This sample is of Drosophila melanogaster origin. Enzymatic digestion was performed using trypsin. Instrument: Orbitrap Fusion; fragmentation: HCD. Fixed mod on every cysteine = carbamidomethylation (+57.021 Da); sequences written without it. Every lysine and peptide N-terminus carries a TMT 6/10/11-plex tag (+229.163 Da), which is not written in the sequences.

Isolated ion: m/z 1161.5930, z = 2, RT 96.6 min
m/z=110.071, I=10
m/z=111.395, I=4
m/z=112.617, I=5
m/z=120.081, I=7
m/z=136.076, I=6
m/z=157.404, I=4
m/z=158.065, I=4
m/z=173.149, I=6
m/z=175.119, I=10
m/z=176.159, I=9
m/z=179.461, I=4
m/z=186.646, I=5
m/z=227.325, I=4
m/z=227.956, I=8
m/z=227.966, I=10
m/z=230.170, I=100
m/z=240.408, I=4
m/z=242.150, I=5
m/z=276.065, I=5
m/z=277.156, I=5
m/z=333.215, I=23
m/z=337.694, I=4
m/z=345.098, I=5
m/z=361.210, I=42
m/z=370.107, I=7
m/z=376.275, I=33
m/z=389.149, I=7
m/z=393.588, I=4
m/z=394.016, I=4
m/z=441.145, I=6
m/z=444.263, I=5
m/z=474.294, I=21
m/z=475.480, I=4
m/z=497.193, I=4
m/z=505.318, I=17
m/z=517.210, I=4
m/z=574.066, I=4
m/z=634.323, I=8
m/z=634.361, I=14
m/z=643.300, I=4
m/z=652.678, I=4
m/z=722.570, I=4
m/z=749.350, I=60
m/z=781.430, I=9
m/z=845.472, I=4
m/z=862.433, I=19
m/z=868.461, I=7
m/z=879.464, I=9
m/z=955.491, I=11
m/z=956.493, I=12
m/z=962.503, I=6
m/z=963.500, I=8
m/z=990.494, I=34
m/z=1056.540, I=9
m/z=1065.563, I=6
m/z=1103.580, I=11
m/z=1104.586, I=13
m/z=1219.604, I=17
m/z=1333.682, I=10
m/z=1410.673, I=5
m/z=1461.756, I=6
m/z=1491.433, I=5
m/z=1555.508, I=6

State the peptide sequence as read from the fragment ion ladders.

Precursor neutral mass is 2321.171 Da (m/z 1161.5930, charge state 2+).

Reading from the C-terminal end, the y series starts at water plus a proton (19.018):
y1 376.275: +357.257 = K(+229.16)
y2 505.318: +129.043 = E
y3 634.361: +129.043 = E
y4 781.430: +147.069 = F
y5 868.461: +87.031 = S
y6 955.491: +87.030 = S
y7 1056.540: +101.049 = T
y8 1219.604: +163.064 = Y
How far from the last y ion to MH+? 1102.57 = an unresolved gap

b ladder as read from the N-terminus, with a proton (1.007) as the base:
b1 361.210: +360.203 = M with the terminal +229.16
b2 474.294: +113.084 = L/I
b3 634.323: +160.029 = C(+57.02)
b4 749.350: +115.027 = D
b5 862.433: +113.083 = L/I
b6 990.494: +128.061 = Q
b7 1103.580: +113.086 = L/I

The matched peptide reads MLCDLQIYTSSFEEK and has a calculated mass of 2321.169 Da. The masses do not tell L from I, so that choice is not read from the ladders.

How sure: 99%
Assignments: 120.081 [imm F]; 136.076 [imm Y]; 230.170 [cleaved tag]; 242.150 [internal-LQ]; 276.065 [internal-CD]; 277.156 [internal-IY]; 333.215 [a(1)+]; 361.210 [b(1)+]; 376.275 [y(1)+]; 389.149 [internal-LCD]; 474.294 [b(2)+]; 505.318 [y(2)+]; 517.210 [internal-CDLQ]; 634.323 [b(3)+]; 634.361 [y(3)+]; 749.350 [b(4)+]; 781.430 [y(4)+]; 862.433 [b(5)+]; 868.461 [y(5)+]; 955.491 [y(6)+]; 956.493 [y(6)+ 13C]; 962.503 [a(6)+]; 990.494 [b(6)+]; 1056.540 [y(7)+]; 1103.580 [b(7)+]; 1104.586 [b(7)+ 13C]; 1219.604 [y(8)+]